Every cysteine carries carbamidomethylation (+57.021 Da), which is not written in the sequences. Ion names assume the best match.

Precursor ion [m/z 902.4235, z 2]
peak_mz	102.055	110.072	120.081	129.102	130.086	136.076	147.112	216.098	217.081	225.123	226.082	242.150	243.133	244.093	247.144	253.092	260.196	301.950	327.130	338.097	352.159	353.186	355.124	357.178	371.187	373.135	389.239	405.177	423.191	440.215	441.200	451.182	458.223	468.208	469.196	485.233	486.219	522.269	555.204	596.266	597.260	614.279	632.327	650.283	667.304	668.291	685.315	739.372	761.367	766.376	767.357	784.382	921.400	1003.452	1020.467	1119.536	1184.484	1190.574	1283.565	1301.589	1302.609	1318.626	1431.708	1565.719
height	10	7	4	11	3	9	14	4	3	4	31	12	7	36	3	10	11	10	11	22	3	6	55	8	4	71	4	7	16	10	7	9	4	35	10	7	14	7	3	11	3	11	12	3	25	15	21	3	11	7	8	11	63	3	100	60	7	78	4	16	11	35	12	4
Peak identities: y1 +K = 147.112; y2 +L = 260.196; y3 +E = 389.239; y5 +NE = 632.327; y6 +E = 761.367; y7 +C = 921.400; y8 +V = 1020.467; y9 +V = 1119.536; y10 +A = 1190.574; y11 +Q = 1318.626; y12 +L = 1431.708; b2 +EN = 244.093; b3 +E = 373.135; b4 +L = 486.219; b5 +Q = 614.279; b6 +A = 685.315; b7 +V = 784.382; y1-H2O = 129.102; y1-NH3 = 130.086; b2-H2O = 226.082; b3-H2O = 355.124; b4-H2O = 468.208; b4-NH3 = 469.196; b5-H2O = 596.266; b6-H2O = 667.304; b6-NH3 = 668.291; b7-H2O = 766.376; b7-NH3 = 767.357; a1 = 102.055; a2 = 216.098; a4 = 458.223; internal EL-H2O = 225.123; internal LQ = 242.150; internal EL = 243.133; internal NEL = 357.178; internal NELQ = 485.233
Sequence: ENELQAVVCENEELK (99%)
Elemental formula: C74H122N20O30S | Calculated mass: 1802.8356 Da | Error: -1.8 ppm | Neutral mass: 1802.832 Da

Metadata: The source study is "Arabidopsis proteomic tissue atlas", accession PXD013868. The analysed material came from Arabidopsis thaliana. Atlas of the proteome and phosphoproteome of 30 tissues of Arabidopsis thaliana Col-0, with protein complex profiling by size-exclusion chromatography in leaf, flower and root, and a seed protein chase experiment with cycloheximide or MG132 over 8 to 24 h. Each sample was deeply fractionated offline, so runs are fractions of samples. Sample conditions: strain: Columbia-0; genotype: wild type. The digesting enzyme was trypsin. MS instrument: Q Exactive HF | fragmentation: HCD.